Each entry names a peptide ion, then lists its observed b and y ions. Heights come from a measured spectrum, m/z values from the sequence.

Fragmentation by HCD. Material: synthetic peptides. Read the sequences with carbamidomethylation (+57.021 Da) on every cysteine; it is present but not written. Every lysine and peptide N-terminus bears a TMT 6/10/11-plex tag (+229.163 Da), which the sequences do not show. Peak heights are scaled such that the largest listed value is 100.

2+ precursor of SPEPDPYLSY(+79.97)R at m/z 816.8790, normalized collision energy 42
(175.119, 34) y1, (317.202, 50) b1, (418.149, 6) y2
(439.694, 1) y6^2, (505.181, 9) y3, (543.298, 25) b3
(618.265, 10) y4, (640.350, 2) b4, (755.377, 39) b5
(781.328, 5) y5, (852.430, 2) b6, (878.381, 100) y6
(1015.493, 3) b7, (1090.460, 5) y8, (1316.556, 2) y10

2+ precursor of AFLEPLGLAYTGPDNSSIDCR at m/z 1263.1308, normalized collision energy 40
(175.119, 10) y1, (301.207, 58) b1, (335.150, 100) y2
(448.276, 75) b2, (450.177, 5) y3, (561.360, 46) b3
(563.261, 2) y4, (650.293, 4) y5, (690.402, 64) b4
(737.325, 5) y6, (787.455, 11) b5, (851.368, 39) y7
(900.539, 7) b6, (957.561, 13) b7, (966.395, 1) y8
(1063.447, 4) y9, (1070.645, 9) b8, (1120.469, 9) y10
(1141.682, 6) b9, (1221.516, 6) y11, (1304.745, 2) b10
(1384.580, 5) y12, (1405.793, 1) b11, (1455.617, 6) y13
(1568.701, 2) y14, (1625.722, 4) y15, (1835.859, 13) y17

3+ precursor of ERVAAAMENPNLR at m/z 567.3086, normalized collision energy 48
(175.119, 100) y1, (250.153, 4) y4^2, (258.161, 21) b2^2
(288.203, 7) y2, (343.213, 8) b4^2, (359.213, 11) b1
(378.732, 12) b5^2, (402.246, 6) y3, (414.250, 25) b6^2
(479.771, 20) b7^2, (499.299, 34) y4, (515.314, 5) b2
(544.292, 25) b8^2, (601.313, 20) b9^2, (613.342, 14) y5
(685.419, 4) b4, (742.384, 8) y6, (756.457, 9) b5
(827.494, 10) b6, (873.425, 6) y7, (1086.536, 4) y10
(1087.577, 5) b8

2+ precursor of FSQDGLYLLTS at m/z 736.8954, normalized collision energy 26
(207.098, 26) y2, (320.182, 7) y3, (433.266, 2) y4
(707.356, 6) b4, (764.378, 15) b5, (877.462, 92) b6
(1040.525, 100) b7, (1153.609, 60) b8, (1266.693, 17) b9

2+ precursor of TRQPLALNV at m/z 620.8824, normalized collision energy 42
(118.086, 7) y1, (232.129, 21) y2, (356.719, 16) b4^2
(413.261, 62) b5^2, (448.779, 100) b6^2, (487.319, 22) b2
(505.321, 29) b7^2, (562.343, 31) b8^2, (615.378, 8) b3
(712.430, 5) b4, (825.514, 15) b5, (896.552, 41) b6

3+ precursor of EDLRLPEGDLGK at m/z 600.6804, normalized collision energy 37
(359.213, 12) b1, (372.216, 30) b4^2, (376.276, 27) y1
(428.758, 4) b5^2, (433.297, 32) y2, (472.766, 14) y7^2
(474.240, 85) b2, (529.308, 4) y8^2, (541.806, 11) b7^2
(546.381, 49) y3, (587.324, 8) b3, (607.359, 3) y9^2
(627.830, 67) b9^2, (661.408, 9) y4, (663.901, 100) y10^2
(684.372, 4) b10^2, (712.883, 3) b11^2, (718.430, 28) y5
(721.414, 6) y11^2, (743.425, 3) b4, (847.472, 10) y6
(944.525, 30) y7, (1057.609, 7) y8, (1139.626, 2) b8
(1254.653, 5) b9

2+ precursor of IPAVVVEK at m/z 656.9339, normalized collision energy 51
(343.254, 100) b1, (376.276, 73) y1, (440.307, 15) b2
(505.318, 52) y2, (511.344, 30) b3, (604.387, 38) y3
(610.413, 14) b4, (703.455, 17) y4, (709.481, 5) b5
(802.524, 3) y5, (873.561, 2) y6, (970.613, 3) y7

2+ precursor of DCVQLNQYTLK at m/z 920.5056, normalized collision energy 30
(345.197, 100) b1, (376.276, 96) y1, (489.360, 24) y2
(505.228, 24) b2, (590.407, 18) y3, (604.296, 23) b3
(732.355, 41) b4, (753.471, 23) y4, (845.439, 21) b5
(881.529, 13) y5, (959.482, 21) b6, (995.572, 23) y6
(1087.540, 15) b7, (1108.656, 20) y7, (1236.715, 17) y8
(1250.604, 15) b8, (1335.783, 10) y9, (1464.735, 13) b10
(1495.814, 31) y10

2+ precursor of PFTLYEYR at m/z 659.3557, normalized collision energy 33
(175.119, 34) y1, (338.182, 100) y2, (467.225, 2) y3
(474.291, 6) b2, (575.339, 11) b3, (630.288, 3) y4
(688.423, 18) b4, (743.372, 3) y5, (844.420, 3) y6
(851.486, 10) b5, (980.529, 22) b6, (991.488, 3) y7
(1143.592, 4) b7

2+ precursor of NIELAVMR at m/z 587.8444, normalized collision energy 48
(175.119, 87) y1, (306.159, 13) y2, (344.213, 63) b1
(405.228, 5) y3, (457.297, 34) b2, (476.265, 8) y4
(586.340, 100) b3, (589.349, 18) y5, (699.424, 44) b4
(718.392, 5) y6, (770.461, 26) b5, (831.476, 4) y7

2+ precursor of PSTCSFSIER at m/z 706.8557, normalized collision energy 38
(175.119, 100) y1, (304.162, 7) y2, (414.255, 14) b2
(417.246, 4) y3, (504.278, 10) y4, (515.303, 9) b3
(651.346, 5) y5, (675.333, 13) b4, (738.378, 8) y6
(762.365, 22) b5, (898.409, 10) y7, (909.434, 17) b6
(996.466, 31) b7, (999.456, 7) y8, (1086.488, 10) y9
(1109.550, 6) b8, (1238.592, 20) b9

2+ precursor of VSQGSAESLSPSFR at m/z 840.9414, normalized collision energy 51
(175.119, 100) y1, (322.187, 13) y2, (329.239, 78) b1
(409.219, 2) y3, (416.271, 43) b2, (506.272, 14) y4
(544.329, 24) b3, (593.304, 2) y5, (601.351, 29) b4
(688.383, 37) b5, (706.388, 2) y6, (759.420, 18) b6
(793.420, 3) y7, (888.462, 10) b7, (975.494, 2) b8